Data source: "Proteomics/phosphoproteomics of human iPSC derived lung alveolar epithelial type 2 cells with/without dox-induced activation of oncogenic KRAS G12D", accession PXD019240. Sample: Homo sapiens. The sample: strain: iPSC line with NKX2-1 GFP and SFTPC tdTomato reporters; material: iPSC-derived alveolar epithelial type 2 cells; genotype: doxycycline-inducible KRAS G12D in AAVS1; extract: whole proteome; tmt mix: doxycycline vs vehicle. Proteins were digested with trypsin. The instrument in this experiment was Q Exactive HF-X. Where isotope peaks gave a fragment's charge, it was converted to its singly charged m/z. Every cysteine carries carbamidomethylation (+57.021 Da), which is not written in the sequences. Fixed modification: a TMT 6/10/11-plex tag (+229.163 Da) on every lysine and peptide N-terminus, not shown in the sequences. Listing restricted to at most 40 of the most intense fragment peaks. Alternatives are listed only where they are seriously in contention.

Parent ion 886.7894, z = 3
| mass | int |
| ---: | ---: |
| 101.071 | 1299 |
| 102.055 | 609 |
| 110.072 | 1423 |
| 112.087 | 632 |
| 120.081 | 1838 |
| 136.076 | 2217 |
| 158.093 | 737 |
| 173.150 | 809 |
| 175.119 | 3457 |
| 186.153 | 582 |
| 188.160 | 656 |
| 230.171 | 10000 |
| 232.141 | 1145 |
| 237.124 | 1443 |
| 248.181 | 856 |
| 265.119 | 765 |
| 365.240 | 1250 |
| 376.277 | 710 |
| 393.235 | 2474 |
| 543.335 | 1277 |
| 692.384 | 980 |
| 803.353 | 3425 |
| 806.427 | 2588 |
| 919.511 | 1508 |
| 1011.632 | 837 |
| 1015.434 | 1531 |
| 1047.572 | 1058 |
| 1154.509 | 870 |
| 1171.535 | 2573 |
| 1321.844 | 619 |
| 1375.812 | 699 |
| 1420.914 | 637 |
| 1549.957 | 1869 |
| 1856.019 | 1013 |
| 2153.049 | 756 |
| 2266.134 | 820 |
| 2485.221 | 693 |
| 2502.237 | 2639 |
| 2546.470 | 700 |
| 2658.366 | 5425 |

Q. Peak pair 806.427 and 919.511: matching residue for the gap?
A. The gap is 113.084, which matches leucine or isoleucine (L/I), residue mass 113.084.

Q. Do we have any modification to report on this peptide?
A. No, none to report.

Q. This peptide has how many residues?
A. It has 20 residues.

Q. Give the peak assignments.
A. 175.119 y_1 | 803.353 y_6 | 1015.434 y_8 | 1171.535 y_9 | 2153.049 y_18 | 2266.134 y_19 | 393.235 b_1 | 692.384 b_4 | 806.427 b_5 | 919.511 b_6 | 1047.572 b_7 | 1856.019 b_14 | 158.093 y_1-17 | 1154.509 y_9-17 | 365.240 a_1 | 2658.366 prec | 237.124 int(TY-28) | 265.119 int(TY) | 101.071 Q immonium | 102.055 E immonium | 112.087 R-17 immonium | 120.081 F immonium | 136.076 Y immonium | 230.171 tag ion

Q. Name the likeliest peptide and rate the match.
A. YIGENLQLLVDRPDGTYCFR 0.99

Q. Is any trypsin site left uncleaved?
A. Zero.

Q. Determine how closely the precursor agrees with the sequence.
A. Compared with the calculated m/z (886.7898), the error amounts to -0.4 ppm.

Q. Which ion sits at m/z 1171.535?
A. The peak at m/z 1171.535 is the ion y_9, which here means the last 9 residues (RPDGTYCFR), charge 1+.

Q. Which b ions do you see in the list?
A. b1, b4, b5, b6, b7 and b14.